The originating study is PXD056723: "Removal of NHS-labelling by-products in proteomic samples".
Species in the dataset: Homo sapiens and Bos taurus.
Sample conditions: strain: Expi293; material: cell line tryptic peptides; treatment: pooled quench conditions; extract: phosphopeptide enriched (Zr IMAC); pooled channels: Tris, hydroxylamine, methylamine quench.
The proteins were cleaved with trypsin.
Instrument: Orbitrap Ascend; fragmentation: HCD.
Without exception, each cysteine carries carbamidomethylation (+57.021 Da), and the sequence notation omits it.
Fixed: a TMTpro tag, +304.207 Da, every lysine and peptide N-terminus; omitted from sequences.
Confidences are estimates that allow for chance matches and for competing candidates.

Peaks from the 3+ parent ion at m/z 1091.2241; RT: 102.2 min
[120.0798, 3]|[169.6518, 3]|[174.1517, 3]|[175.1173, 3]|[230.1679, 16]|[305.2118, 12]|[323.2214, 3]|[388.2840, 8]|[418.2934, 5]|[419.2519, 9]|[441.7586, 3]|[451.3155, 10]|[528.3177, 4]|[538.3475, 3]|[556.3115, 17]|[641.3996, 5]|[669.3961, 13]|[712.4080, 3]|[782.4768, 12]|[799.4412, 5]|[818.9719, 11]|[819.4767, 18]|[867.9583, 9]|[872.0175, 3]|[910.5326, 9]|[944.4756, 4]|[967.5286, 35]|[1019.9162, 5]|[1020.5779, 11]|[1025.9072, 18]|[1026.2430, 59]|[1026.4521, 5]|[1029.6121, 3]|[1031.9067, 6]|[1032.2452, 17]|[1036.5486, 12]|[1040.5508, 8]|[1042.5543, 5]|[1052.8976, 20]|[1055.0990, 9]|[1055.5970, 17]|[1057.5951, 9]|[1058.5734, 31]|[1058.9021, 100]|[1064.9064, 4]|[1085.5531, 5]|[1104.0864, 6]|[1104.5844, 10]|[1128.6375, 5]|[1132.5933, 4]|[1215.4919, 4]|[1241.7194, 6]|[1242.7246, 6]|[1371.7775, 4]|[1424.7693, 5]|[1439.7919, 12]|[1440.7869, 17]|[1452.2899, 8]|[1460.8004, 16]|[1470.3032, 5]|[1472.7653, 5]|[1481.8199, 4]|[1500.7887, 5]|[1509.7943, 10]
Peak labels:
y1 +K: 451.3155
y2 +S: 538.3475
y4 +SS: 712.4080
y5 +S: 799.4412
y7 +PA: 967.5286
y11 2+: 867.9583
b1 +N: 419.2519
b2 +H: 556.3115
b3 +L: 669.3961
b4 +L: 782.4768
b5 +Q: 910.5326
b6 +F: 1057.5951
b7 +A: 1128.6375
b8 +L: 1241.7194
y8-H3PO4: 1036.5486
y11-H3PO4 2+: 818.9719
y16-H3PO4 2+: 1132.5933
b10-H3PO4: 1439.7919
b14-H3PO4 2+: 1104.0864
a2: 528.3177
a3: 641.3996
a6: 1029.6121
p-H3PO4 3+: 1058.5734
p-NH3 3+: 1085.5531
imm. F: 120.0798
cleaved tag: 305.2118
y11-H3PO4 2+ iso1: 819.4767
p-H3PO4 3+ iso1: 1058.9021
b14-H3PO4 2+ iso1: 1104.5844
b8 iso1: 1242.7246
b10-H3PO4 iso1: 1440.7869
Peptide call: NHLLQFALES[Phospho]PAKS[Phospho]PASSSSK - confident
Modified residues: phosphorylation on S10 and phosphorylation on S14 | Elemental formula: C120[13C]21H232N30[15N]6O47P2 | Calculated mass: 3270.6872 Da | Cleavages seen: 14 of 20 | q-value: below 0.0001 | Source protein: E3 ubiquitin-protein ligase RAD18 (RAD18, Q9NS91) | Protein positions: 90-110 | Order not shown by the fragments: E9-S10, P11-S14, P15-A16